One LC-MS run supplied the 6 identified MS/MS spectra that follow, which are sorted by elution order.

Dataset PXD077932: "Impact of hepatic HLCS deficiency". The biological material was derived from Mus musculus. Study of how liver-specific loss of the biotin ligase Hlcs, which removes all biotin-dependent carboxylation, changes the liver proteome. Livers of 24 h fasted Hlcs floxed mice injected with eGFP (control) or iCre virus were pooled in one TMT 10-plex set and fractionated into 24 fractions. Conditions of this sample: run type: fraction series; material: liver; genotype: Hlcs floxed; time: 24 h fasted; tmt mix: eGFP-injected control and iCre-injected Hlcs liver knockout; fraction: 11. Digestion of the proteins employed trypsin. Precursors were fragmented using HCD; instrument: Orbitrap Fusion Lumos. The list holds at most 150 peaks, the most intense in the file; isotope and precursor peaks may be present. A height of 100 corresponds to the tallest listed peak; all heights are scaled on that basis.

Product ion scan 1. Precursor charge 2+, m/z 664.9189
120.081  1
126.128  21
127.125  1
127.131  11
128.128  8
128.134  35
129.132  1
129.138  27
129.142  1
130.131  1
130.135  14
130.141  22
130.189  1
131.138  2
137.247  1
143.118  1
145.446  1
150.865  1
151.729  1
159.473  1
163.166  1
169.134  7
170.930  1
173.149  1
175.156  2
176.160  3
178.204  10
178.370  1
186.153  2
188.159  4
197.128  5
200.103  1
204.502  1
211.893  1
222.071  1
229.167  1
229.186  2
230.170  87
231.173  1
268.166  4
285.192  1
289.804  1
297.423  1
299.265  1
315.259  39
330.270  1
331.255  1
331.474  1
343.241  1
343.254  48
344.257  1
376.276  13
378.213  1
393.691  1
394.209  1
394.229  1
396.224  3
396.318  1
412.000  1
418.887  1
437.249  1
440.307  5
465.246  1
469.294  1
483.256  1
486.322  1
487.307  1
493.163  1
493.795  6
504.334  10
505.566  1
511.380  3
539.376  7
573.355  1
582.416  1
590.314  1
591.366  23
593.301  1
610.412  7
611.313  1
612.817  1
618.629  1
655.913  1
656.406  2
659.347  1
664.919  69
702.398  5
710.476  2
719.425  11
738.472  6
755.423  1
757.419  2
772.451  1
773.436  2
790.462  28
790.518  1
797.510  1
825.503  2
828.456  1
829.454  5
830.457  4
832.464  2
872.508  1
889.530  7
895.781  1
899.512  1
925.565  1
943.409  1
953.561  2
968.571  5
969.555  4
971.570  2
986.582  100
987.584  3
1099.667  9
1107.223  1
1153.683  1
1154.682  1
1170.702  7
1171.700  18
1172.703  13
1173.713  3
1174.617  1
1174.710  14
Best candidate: [+229.1629]-LPVAQSQK[+229.1629] (99%)
Chemical formula: C54[13C]8H107N13[15N]2O16
Bonds covered: 7 of 7
Protein: MICOS complex subunit Mic60 (Immt, Q8CAQ8)
Observed mass: 1327.823 Da
Stretches of unproven order: none
Annotation: 376.276 y1; 504.334 y2; 591.366 y3; 719.425 y4; 790.462 y5; 889.530 y6; 986.582 y7; 493.795 y7++; 343.254 b1; 440.307 b2; 539.376 b3; 610.412 b4; 738.472 b5; 825.503 b6; 953.561 b7; 486.322 y2-H2O; 487.307 y2-NH3; 573.355 y3-H2O; 702.398 y4-NH3; 772.451 y5-H2O; 773.436 y5-NH3; 872.508 y6-NH3; 968.571 y7-H2O; 969.555 y7-NH3; 315.259 a1; 511.380 a3; 582.416 a4; 710.476 a5; 797.510 a6; 925.565 a7; 655.913 p-H2O++; 656.406 p-NH3++; 664.919 p++; 169.134 int. PV-CO; 197.128 int. PV; 200.103 int. AQ; 268.166 int. PVA; 396.224 int. PVAQ; 483.256 int. PVAQS; 611.313 int. PVAQSQ; 230.170 cleaved tag; 126.128 reporter; 127.125 reporter; 127.131 reporter; 128.128 reporter; 128.134 reporter; 129.132 reporter; 129.138 reporter; 129.142 reporter; 130.131 reporter; 130.135 reporter; 130.141 reporter; 131.138 reporter; 231.173 cleaved tag isotope; 344.257 b1 isotope; 987.584 y7 isotope

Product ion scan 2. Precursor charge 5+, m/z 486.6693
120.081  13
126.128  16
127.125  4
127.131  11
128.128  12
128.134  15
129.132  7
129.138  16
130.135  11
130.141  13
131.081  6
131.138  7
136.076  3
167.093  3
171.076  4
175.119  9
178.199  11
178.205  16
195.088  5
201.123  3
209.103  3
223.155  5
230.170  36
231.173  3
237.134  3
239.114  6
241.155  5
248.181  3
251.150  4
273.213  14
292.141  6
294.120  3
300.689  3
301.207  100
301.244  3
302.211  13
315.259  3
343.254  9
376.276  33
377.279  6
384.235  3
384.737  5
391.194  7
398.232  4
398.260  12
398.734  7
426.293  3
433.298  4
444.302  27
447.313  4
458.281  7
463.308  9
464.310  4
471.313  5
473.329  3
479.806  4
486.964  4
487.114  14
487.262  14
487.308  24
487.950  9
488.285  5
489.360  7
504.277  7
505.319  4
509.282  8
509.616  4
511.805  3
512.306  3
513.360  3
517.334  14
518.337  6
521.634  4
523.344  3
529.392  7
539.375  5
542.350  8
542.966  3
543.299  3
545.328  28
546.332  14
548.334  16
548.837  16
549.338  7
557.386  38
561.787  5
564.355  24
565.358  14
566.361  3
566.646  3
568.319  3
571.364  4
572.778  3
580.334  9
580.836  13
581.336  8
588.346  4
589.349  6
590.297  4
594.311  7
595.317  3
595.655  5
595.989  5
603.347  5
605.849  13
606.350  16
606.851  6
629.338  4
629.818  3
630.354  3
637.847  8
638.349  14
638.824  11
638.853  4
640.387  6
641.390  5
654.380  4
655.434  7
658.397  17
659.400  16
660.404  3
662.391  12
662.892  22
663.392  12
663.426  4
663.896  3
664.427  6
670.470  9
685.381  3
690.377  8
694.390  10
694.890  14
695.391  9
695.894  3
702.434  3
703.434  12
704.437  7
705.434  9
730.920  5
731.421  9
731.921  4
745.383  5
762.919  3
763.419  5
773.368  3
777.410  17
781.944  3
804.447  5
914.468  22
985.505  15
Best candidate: [+229.1629]-APFTSATHLDHVRPM[+15.9949]FK[+229.1629] (99%)
Chemical formula: C105[13C]8H175N27[15N]2O28S
Bonds covered: 11 of 16
Protein: Brefeldin A-inhibited guanine nucleotide-exchange protein 2 (Arfgef2, A2A5R2)
Observed mass: 2428.310 Da
Stretches of unproven order: T4-A6, V12-M15
Annotation: 376.276 y1; 523.344 y2; 511.805 y6++; 580.334 y7++; 637.847 y8++; 694.390 y9++; 762.919 y10++; 301.207 b1; 398.260 b2; 545.328 b3; 804.447 b6; 703.434 y4-CH4SO; 479.806 y6-CH4SO++; 548.334 y7-CH4SO++; 605.849 y8-CH4SO++; 629.338 y8-NH3++; 662.391 y9-CH4SO++; 685.381 y9-H2O++; 730.920 y10-CH4SO++; 273.213 a1; 517.334 a3; 120.081 imm F; 230.170 cleaved tag; 126.128 reporter; 127.125 reporter; 127.131 reporter; 128.128 reporter; 128.134 reporter; 129.132 reporter; 129.138 reporter; 130.135 reporter; 130.141 reporter; 131.138 reporter; 231.173 cleaved tag isotope; 302.211 b1 isotope; 377.279 y1 isotope; 512.306 y6++ isotope; 518.337 a3 isotope; 546.332 b3 isotope; 548.837 y7-CH4SO++ isotope; 549.338 y7-CH4SO++ 2nd isotope; 606.350 y8-CH4SO++ isotope; 606.851 y8-CH4SO++ 2nd isotope; 694.890 y9++ isotope; 695.391 y9++ 2nd isotope; 695.894 y9++ 3rd isotope; 704.437 y4-CH4SO isotope; 763.419 y10++ isotope

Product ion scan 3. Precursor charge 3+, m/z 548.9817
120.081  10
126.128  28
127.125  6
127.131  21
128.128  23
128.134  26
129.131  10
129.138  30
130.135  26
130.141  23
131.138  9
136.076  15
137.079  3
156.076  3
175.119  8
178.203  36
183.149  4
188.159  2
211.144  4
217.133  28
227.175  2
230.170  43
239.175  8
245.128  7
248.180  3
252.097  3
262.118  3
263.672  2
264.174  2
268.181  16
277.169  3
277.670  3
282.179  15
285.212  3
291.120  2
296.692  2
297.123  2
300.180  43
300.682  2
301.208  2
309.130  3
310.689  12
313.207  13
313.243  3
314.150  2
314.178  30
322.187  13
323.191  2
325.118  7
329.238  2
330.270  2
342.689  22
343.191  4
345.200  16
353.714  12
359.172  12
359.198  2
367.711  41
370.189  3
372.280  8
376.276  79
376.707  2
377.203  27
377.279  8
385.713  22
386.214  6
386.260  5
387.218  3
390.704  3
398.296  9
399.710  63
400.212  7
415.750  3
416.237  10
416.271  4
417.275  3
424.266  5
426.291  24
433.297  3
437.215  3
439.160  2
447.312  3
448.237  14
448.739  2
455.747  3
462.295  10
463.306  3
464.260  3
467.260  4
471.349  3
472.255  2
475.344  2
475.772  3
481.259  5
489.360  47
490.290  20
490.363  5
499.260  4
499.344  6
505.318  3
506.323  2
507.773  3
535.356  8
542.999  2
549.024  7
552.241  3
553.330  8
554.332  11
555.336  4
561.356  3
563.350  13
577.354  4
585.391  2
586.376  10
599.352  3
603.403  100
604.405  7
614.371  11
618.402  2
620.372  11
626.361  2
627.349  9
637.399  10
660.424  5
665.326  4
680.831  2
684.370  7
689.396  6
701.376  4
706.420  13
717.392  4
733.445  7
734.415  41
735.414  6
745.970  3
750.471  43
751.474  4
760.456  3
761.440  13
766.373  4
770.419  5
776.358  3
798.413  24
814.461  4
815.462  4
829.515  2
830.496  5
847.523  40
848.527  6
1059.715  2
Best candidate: [+229.1629]-M[+15.9949]IHGNPFNLK[+229.1629] (99%)
Chemical formula: C69[13C]8H123N17[15N]2O18S
Bonds covered: 9 of 9
Protein: Glycine N-acyltransferase (Glyat, Q91XE0)
Observed mass: 1643.923 Da
Stretches of unproven order: none
Annotation: 376.276 y1; 489.360 y2; 603.403 y3; 750.471 y4; 847.523 y5; 424.266 y5++; 377.203 b1; 490.290 b2; 627.349 b3; 314.178 b3++; 684.370 b4; 342.689 b4++; 798.413 b5; 399.710 b5++; 448.237 b6++; 471.349 y2-H2O; 585.391 y3-H2O; 586.376 y3-NH3; 733.445 y4-NH3; 830.496 y5-NH3; 415.750 y5-NH3++; 626.361 y9-NH3++; 426.291 b2-CH4SO; 563.350 b3-CH4SO; 620.372 b4-CH4SO; 734.415 b5-CH4SO; 390.704 b5-H2O++; 462.295 a2; 599.352 a3; 770.419 a5; 217.133 int. PF-CO; 245.128 int. PF; 262.118 int. FN; 309.130 int. HGN; 359.172 int. NPF; 472.255 int. PFNL; 120.081 imm F; 230.170 cleaved tag; 126.128 reporter; 127.125 reporter; 127.131 reporter; 128.128 reporter; 128.134 reporter; 129.131 reporter; 129.138 reporter; 130.135 reporter; 130.141 reporter; 131.138 reporter; 343.191 b4++ isotope; 377.279 y1 isotope; 400.212 b5++ isotope; 448.739 b6++ isotope; 490.363 y2 isotope; 604.405 y3 isotope; 735.414 b5-CH4SO isotope; 751.474 y4 isotope; 848.527 y5 isotope

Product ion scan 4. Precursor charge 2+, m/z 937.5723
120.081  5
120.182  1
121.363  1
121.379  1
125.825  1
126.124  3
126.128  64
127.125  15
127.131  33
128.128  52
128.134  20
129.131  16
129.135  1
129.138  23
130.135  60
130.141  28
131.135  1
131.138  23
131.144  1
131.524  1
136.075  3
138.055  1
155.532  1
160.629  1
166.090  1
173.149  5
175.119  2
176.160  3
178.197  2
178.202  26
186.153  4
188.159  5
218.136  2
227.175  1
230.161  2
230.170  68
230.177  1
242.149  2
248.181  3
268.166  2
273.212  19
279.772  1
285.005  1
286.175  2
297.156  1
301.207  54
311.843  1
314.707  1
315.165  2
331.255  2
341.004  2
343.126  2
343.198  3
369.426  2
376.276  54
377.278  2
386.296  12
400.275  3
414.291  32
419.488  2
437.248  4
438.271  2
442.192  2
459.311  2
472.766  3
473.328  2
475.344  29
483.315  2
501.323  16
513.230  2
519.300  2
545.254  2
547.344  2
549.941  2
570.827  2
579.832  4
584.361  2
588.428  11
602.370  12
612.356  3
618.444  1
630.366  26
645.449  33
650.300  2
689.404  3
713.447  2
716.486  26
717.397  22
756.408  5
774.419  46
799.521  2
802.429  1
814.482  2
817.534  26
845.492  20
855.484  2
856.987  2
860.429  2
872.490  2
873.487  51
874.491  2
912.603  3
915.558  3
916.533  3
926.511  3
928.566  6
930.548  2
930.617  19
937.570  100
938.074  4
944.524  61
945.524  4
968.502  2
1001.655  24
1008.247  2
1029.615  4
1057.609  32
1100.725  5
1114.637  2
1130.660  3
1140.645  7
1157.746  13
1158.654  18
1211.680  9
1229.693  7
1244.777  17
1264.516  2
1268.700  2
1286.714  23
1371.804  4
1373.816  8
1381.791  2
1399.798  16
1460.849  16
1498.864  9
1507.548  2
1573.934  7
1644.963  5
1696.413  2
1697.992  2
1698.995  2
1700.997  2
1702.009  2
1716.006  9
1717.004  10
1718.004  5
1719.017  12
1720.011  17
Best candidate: [+229.1629]-AISESGVALTAGLVK[+229.1629] (99%)
Chemical formula: C78[13C]8H150N18[15N]2O25
Bonds covered: 14 of 14
Protein: Carboxylesterase 1E (Ces1e, Q64176)
Observed mass: 1873.130 Da
Stretches of unproven order: none
Annotation: 376.276 y1; 475.344 y2; 588.428 y3; 645.449 y4; 716.486 y5; 817.534 y6; 930.617 y7; 1001.655 y8; 1100.725 y9; 1157.746 y10; 1244.777 y11; 1373.816 y12; 1460.849 y13; 1573.934 y14; 301.207 b1; 414.291 b2; 501.323 b3; 630.366 b4; 717.397 b5; 774.419 b6; 873.487 b7; 944.524 b8; 1057.609 b9; 1158.654 b10; 1229.693 b11; 1286.714 b12; 1399.798 b13; 1498.864 b14; 799.521 y6-H2O; 912.603 y7-H2O; 483.315 b3-H2O; 612.356 b4-H2O; 756.408 b6-H2O; 855.484 b7-H2O; 926.511 b8-H2O; 1140.645 b10-H2O; 1211.680 b11-H2O; 1268.700 b12-H2O; 1381.791 b13-H2O; 273.212 a1; 386.296 a2; 473.328 a3; 602.370 a4; 689.404 a5; 845.492 a7; 916.533 a8; 1029.615 a9; 1130.660 a10; 1371.804 a13; 928.566 p-H2O++; 937.570 p++; 242.149 int. AGL; 268.166 int. ALT-H2O; 286.175 int. ALT; 315.165 int. SGVA; 343.198 int. LTAG; 230.170 cleaved tag; 126.124 reporter; 126.128 reporter; 127.125 reporter; 127.131 reporter; 128.128 reporter; 128.134 reporter; 129.131 reporter; 129.135 reporter; 129.138 reporter; 130.135 reporter; 130.141 reporter; 131.135 reporter; 131.138 reporter; 131.144 reporter; 377.278 y1 isotope; 874.491 b7 isotope; 938.074 p++ isotope; 945.524 b8 isotope

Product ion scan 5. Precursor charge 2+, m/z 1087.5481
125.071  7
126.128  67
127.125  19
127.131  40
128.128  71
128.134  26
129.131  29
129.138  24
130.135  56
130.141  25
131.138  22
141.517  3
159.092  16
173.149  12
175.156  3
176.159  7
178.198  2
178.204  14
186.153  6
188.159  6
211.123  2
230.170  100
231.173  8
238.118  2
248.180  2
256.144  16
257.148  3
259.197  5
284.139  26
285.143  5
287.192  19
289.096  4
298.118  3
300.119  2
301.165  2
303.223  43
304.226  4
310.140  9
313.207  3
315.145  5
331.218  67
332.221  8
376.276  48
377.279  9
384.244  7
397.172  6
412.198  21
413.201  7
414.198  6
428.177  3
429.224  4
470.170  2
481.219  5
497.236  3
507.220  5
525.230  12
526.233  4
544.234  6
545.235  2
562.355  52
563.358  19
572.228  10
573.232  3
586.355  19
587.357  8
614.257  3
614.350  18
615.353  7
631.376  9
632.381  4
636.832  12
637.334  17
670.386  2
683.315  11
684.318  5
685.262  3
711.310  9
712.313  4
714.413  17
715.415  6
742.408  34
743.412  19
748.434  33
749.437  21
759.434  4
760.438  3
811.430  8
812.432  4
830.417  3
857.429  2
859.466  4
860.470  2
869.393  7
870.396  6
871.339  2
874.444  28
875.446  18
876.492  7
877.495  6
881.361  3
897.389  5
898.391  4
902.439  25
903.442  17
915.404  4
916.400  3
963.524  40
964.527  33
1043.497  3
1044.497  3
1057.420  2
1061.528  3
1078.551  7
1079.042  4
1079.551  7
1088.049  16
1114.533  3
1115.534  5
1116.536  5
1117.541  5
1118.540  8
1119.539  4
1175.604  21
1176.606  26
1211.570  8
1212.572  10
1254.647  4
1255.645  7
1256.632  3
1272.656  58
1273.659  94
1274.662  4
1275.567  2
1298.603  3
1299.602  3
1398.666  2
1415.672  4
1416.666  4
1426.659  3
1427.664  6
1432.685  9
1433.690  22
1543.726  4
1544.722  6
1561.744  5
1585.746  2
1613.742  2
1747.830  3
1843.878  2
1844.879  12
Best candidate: [+229.1629]-TPWQC[+57.0215]PPDSQWWK[+229.1629] (99%)
Chemical formula: C96[13C]8H146N22[15N]2O25S
Bonds covered: 11 of 12
Protein: 2-hydroxyacyl-CoA lyase 1 (Hacl1, Q9QXE0)
Observed mass: 2173.082 Da
Stretches of unproven order: P2-W3
Annotation: 376.276 y1; 562.355 y2; 748.434 y3; 876.492 y4; 963.524 y5; 1078.551 y6; 1175.604 y7; 1272.656 y8; 636.832 y8++; 1432.685 y9; 1843.878 y12; 331.218 b1; 614.350 b3; 742.408 b4; 902.439 b5; 1211.570 b8; 1298.603 b9; 1426.659 b10; 859.466 y4-NH3; 1061.528 y6-NH3; 1254.647 y8-H2O; 1415.672 y9-NH3; 1543.726 y10-NH3; 303.223 a1; 586.355 a3; 714.413 a4; 874.444 a5; 1398.666 a10; 256.144 int. PW-CO; 284.139 int. PW; 289.096 int. QC[+57.0215]; 300.119 int. PDS; 310.140 int. PPD; 315.145 int. WQ; 397.172 int. PPDS; 412.198 int. PWQ; 428.177 int. PDSQ; 470.170 int. C[+57.0215]PPD; 525.230 int. PPDSQ; 572.228 int. PWQC[+57.0215]; 614.257 int. PDSQW; 711.310 int. PPDSQW; 159.092 imm W; 230.170 cleaved tag; 126.128 reporter; 127.125 reporter; 127.131 reporter; 128.128 reporter; 128.134 reporter; 129.131 reporter; 129.138 reporter; 130.135 reporter; 130.141 reporter; 131.138 reporter; 231.173 cleaved tag isotope; 257.148 int. PW-CO isotope; 285.143 int. PW isotope; 304.226 a1 isotope; 332.221 b1 isotope; 377.279 y1 isotope; 413.201 int. PWQ isotope; 526.233 int. PPDSQ isotope; 563.358 y2 isotope; 573.232 int. PWQC[+57.0215] isotope; 587.357 a3 isotope; 615.353 b3 isotope; 637.334 y8++ isotope; 712.313 int. PPDSQW isotope; 715.415 a4 isotope; 743.412 b4 isotope; 749.437 y3 isotope; 860.470 y4-NH3 isotope; 875.446 a5 isotope; 877.495 y4 isotope; 903.442 b5 isotope; 964.527 y5 isotope; 1079.551 y6 isotope; 1176.606 y7 isotope; 1212.572 b8 isotope; 1299.602 b9 isotope; 1416.666 y9-NH3 isotope; 1544.722 y10-NH3 isotope

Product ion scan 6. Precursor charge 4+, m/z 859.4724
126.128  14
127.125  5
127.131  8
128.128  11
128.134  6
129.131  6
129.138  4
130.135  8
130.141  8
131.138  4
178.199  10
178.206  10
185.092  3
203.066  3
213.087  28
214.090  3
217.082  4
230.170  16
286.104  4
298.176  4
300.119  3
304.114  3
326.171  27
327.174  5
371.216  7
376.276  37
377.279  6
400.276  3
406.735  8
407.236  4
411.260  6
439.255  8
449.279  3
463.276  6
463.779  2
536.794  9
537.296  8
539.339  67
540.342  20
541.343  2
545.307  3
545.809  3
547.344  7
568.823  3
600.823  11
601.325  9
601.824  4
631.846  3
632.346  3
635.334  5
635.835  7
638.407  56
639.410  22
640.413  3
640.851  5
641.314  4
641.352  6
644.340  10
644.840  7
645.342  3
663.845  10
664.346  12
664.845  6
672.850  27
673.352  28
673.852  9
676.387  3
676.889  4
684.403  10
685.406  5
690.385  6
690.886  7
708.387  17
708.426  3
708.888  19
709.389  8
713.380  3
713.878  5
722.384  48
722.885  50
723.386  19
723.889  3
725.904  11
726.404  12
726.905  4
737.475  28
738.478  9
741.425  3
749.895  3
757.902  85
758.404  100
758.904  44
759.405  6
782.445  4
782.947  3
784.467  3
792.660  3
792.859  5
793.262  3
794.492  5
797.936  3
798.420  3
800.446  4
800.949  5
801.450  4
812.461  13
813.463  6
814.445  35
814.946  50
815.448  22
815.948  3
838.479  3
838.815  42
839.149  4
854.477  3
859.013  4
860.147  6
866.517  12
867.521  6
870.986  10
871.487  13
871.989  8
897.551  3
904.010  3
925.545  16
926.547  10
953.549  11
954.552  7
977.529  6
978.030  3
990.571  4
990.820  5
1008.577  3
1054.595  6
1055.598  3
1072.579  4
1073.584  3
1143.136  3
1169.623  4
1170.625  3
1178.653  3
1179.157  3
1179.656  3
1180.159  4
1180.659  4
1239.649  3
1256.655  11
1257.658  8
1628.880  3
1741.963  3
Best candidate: [+229.1629]-GLFHGAIM[+15.9949]QSGVALLPDLISDTSEVVYK[+229.1629] (99%)
Chemical formula: C150[13C]8H254N34[15N]2O46S
Bonds covered: 23 of 27
Protein: Pyrethroid hydrolase Ces2a (Ces2a, Q8QZR3)
Observed mass: 3433.860 Da
Stretches of unproven order: G1-L2, P16-I19
Annotation: 376.276 y1; 539.339 y2; 638.407 y3; 737.475 y4; 866.517 y5; 953.549 y6; 1054.595 y7; 1169.623 y8; 1256.655 y9; 722.885 y25++++; 400.276 b2; 547.344 b3; 684.403 b4; 741.425 b5; 371.216 b5++; 812.461 b6; 406.735 b6++; 925.545 b7; 463.276 b7++; 1072.579 b8; 536.794 b8++; 600.823 b9++; 644.340 b10++; 672.850 b11++; 722.384 b12++; 757.902 b13++; 814.445 b14++; 870.986 b15++; 1008.577 b8-CH4SO; 635.334 b10-H2O++; 663.845 b11-H2O++; 713.380 b12-H2O++; 713.878 b12-NH3++; 784.467 a6; 897.551 a7; 185.092 int. PD-CO; 203.066 int. SD; 213.087 int. PD; 217.082 int. DT; 286.104 int. SDT-H2O; 304.114 int. SDT; 326.171 int. LPD; 439.255 int. LLPD; 641.314 int. PDLISD; 230.170 cleaved tag; 126.128 reporter; 127.125 reporter; 127.131 reporter; 128.128 reporter; 128.134 reporter; 129.131 reporter; 129.138 reporter; 130.135 reporter; 130.141 reporter; 131.138 reporter; 214.090 int. PD isotope; 327.174 int. LPD isotope; 377.279 y1 isotope; 407.236 b6++ isotope; 463.779 b7++ isotope; 537.296 b8++ isotope; 540.342 y2 isotope; 541.343 y2 2nd isotope; 601.325 b9++ isotope; 601.824 b9++ 2nd isotope; 635.835 b10-H2O++ isotope; 639.410 y3 isotope; 640.413 y3 2nd isotope; 644.840 b10++ isotope; 645.342 b10++ 2nd isotope; 664.346 b11-H2O++ isotope; 664.845 b11-H2O++ 2nd isotope; 673.352 b11++ isotope; 673.852 b11++ 2nd isotope; 685.406 b4 isotope; 738.478 y4 isotope; 758.404 b13++ isotope; 758.904 b13++ 2nd isotope; 759.405 b13++ 3rd isotope; 813.463 b6 isotope; 814.946 b14++ isotope; 815.448 b14++ 2nd isotope; 815.948 b14++ 3rd isotope; 867.521 y5 isotope; 871.487 b15++ isotope; 871.989 b15++ 2nd isotope; 926.547 b7 isotope; 954.552 y6 isotope; 1055.598 y7 isotope; 1073.584 b8 isotope; 1170.625 y8 isotope; 1257.658 y9 isotope